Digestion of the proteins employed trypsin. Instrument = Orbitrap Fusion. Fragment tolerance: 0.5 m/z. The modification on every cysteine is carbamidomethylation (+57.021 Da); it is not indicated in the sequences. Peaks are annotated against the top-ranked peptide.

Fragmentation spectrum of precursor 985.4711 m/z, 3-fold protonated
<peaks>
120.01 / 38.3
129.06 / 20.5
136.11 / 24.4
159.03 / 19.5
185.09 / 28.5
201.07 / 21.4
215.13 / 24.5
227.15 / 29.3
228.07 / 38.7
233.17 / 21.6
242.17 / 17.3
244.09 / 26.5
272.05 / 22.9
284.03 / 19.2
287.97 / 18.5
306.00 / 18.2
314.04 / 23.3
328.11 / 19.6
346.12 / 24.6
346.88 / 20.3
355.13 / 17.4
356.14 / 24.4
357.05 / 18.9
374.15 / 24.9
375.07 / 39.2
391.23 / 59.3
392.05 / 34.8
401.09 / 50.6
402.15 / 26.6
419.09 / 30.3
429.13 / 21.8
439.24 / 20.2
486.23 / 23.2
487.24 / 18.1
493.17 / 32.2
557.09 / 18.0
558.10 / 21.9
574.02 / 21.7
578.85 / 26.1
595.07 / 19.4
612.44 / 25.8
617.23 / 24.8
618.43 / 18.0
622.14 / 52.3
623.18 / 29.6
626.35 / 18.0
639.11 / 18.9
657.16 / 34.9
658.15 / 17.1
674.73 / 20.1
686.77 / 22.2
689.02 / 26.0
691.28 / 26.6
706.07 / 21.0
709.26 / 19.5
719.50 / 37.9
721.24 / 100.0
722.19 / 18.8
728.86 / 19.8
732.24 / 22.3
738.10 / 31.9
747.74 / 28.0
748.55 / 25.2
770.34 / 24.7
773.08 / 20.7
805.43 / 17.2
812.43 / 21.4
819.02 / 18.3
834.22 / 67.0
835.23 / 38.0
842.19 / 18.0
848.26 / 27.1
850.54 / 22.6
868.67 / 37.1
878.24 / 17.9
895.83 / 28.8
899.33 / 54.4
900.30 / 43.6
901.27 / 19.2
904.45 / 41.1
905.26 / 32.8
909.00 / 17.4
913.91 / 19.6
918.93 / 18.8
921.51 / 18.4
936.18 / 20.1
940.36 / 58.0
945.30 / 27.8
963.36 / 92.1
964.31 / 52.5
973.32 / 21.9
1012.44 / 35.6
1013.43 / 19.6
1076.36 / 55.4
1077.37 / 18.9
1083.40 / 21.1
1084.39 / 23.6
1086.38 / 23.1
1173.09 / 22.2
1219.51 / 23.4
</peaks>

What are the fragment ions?
346.12: y4
493.17: y5 +M[Oxidation]
622.14: y6 +E
721.24: y7 +V
834.22: y8 +I
963.36: y9 +E
1076.36: y10 +I
674.73: y13++ +EAA
228.07: b2 +LN
375.07: b3 +F
747.74: b13++
868.67: b15++ +LE
904.45: b16++ +A
940.36: b17++ +A
272.05: y3-NH3
328.11: y4-H2O
120.01: imm F
722.19: y7 iso1
835.23: y8 iso1
964.31: y9 iso1
1077.37: y10 iso1

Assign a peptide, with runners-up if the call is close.
LNFFGEDPDKMEALEAAIEIVEM[Oxidation]GGGR, 99%

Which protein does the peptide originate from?
Brahma associated protein 170kD (Bap170, A1Z6M0, Drosophila melanogaster), residues 154 to 180 (not unique: other genes encoding it, 1).